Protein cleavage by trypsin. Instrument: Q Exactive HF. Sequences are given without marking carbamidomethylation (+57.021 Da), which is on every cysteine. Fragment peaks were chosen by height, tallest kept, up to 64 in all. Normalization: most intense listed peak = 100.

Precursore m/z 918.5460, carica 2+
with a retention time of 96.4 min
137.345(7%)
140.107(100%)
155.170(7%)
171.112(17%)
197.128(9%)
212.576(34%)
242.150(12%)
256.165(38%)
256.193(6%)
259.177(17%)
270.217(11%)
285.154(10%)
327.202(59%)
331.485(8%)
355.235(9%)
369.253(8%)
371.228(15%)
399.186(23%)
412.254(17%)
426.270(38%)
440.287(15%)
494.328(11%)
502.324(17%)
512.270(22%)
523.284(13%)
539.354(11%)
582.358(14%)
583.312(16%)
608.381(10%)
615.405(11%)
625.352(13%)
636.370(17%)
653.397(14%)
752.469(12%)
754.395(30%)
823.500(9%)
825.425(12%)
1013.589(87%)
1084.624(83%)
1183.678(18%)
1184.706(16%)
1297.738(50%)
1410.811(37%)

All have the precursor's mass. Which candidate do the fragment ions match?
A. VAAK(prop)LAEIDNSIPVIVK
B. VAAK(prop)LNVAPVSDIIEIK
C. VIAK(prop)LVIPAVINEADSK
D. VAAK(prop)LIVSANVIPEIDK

Pick B, VAAK(prop)LNVAPVSDIIEIK.

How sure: probable, 90%
Fragment assignments:
- 171.112: b2
- 197.128: internal-PV
- 242.150: b3
- 256.165: internal-AK(prop)
- 285.154: internal-NVA
- 327.202: internal-AAK(prop)
- 371.228: y3-18
- 399.186: internal-PVSD
- 412.254: b8^2+
- 426.270: b4
- 440.287: internal-AAK(prop)L
- 502.324: y4
- 512.270: internal-PVSDI
- 539.354: b5
- 615.405: y5
- 625.352: internal-PVSDII
- 636.370: b6-17
- 653.397: b6
- 752.469: b7
- 823.500: b8
- 1013.589: y9
- 1084.624: y10
- 1183.678: y11
- 1297.738: y12
- 1410.811: y13